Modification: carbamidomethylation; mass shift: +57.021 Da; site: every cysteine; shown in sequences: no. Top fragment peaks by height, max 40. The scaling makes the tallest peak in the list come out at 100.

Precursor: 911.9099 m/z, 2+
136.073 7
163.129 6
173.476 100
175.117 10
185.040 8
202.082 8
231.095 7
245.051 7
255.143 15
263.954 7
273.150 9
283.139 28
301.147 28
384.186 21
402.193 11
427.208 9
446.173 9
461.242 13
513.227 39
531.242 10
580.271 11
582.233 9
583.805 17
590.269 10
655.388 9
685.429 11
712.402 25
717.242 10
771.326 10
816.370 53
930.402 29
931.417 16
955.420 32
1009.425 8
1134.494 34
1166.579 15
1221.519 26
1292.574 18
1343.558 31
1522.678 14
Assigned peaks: y7 at 816.370, b5-H2O at 513.227, y10 at 1134.494, y8 at 930.402, b3 at 301.147, b3-H2O at 283.139, y11 at 1221.519, b4-H2O at 384.186, y12 at 1292.574, y14 at 1522.678, y4 at 461.242, b4 at 402.193, b5 at 531.242, y5 at 590.269, a3 at 273.150, b2 at 202.082, int. TE at 231.095
Best candidate: [+43.0058]-GTVTEASGFNPEEDAQK
Match confidence: 0.85
Formula: C75H115N21O32
Precursor mass error: +1.9 ppm
Intensity explained: 48%
Cleavages seen: 10 of 16
Protein's organism: Labeo rohita
Precursor neutral mass: 1821.805 Da
Order not shown by the fragments: G1-T2, G8-F9, P11-E12, D14-K17

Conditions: The sample was taken from Labeo rohita. The sample: material: intestine tissue; treatment: vehicle (PBS injection); time: 48 hours post infection. Proteolytic enzyme: trypsin. Instrument and fragmentation method: Orbitrap Fusion, HCD.